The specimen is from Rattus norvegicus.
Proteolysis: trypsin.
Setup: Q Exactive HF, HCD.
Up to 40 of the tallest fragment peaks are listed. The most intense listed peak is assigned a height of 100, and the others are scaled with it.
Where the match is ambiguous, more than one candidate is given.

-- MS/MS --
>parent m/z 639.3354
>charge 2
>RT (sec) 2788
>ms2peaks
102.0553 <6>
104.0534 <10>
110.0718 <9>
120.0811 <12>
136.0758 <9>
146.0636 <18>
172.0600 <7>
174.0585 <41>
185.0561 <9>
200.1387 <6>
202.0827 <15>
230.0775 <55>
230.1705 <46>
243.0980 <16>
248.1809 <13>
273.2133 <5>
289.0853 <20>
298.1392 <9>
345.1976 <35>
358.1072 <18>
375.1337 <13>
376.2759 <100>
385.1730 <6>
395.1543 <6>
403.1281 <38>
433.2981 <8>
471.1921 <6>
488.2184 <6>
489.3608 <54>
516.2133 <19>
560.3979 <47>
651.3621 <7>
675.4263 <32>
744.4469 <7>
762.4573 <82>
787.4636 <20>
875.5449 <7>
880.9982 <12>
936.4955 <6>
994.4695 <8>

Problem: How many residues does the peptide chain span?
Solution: Number of residues: 9.

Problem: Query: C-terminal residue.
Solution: K (lysine).

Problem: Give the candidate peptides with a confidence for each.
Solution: (+42.01)-MDNLSDALK(+229.16) 99%

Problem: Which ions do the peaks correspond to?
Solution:
104.0534: imm. M
146.0636: a(1)+
174.0585: b(1)+
202.0827: int. DN-CO
230.0775: int. DN
230.1705: tag ion
289.0853: b(2)+
375.1337: a(3)+
376.2759: y(1)+
403.1281: b(3)+
488.2184: a(4)+
489.3608: y(2)+
516.2133: b(4)+
560.3979: y(3)+
675.4263: y(4)+
744.4469: y(5)-H2O+
762.4573: y(5)+
875.5449: y(6)+

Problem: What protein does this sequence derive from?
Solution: Rap1 GTPase-GDP dissociation stimulator 1 (Rap1gds1, A0A0G2K1D2), residues 1 to 9.